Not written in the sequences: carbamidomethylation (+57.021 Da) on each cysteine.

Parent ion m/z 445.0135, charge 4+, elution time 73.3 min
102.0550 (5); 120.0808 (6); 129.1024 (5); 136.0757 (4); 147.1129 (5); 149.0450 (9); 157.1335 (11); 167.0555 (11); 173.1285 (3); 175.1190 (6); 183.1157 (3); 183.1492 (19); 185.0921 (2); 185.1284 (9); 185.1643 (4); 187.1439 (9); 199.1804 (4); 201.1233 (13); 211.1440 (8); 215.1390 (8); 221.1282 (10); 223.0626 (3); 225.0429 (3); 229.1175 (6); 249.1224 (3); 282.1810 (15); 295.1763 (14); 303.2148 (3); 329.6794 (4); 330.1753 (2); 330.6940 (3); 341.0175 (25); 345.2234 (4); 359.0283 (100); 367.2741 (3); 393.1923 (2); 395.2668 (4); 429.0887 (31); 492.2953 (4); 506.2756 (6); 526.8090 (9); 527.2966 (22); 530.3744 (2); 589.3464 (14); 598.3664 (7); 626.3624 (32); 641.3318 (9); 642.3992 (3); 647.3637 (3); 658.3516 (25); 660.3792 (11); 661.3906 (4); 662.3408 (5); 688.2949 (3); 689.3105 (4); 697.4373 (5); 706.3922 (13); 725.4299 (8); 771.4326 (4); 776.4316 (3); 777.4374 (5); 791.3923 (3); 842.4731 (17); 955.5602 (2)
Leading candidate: RLAGEVVPIAIPEEKR [99%]
Matched intensity: 29%; Order taken from the database: R1-E5, P12-E14
Matched peaks:
626.36 b6+
658.35 y5+
527.30 b5+
842.47 y7+
282.18 internal PIA
641.33 y5-NH3+
526.81 y9++
725.43 b7+
598.37 a6+
175.12 y1+
697.44 a7+
102.06 imm. E
329.68 y5++
395.27 internal PIAI
771.43 y6+
303.21 y2+
955.56 y8+

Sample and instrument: Protease for the digest: trypsin. Instrument and fragmentation method: Orbitrap Exploris 480, HCD.